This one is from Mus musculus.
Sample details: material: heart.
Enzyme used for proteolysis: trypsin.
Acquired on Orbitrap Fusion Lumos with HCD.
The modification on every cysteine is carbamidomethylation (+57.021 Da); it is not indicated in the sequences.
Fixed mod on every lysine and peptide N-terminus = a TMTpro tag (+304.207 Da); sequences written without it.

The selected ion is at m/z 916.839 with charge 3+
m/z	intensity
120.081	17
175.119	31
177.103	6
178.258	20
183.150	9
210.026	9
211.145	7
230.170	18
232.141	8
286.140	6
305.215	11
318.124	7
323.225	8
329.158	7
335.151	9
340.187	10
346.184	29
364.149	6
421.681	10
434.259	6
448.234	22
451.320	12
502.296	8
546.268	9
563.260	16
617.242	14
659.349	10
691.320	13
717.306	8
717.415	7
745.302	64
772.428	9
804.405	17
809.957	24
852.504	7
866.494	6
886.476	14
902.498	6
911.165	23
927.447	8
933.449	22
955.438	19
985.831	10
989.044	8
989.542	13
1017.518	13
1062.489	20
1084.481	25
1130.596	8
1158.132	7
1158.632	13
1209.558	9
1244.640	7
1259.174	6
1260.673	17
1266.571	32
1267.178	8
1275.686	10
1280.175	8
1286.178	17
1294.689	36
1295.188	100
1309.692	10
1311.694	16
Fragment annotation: none made
Sequence: not identified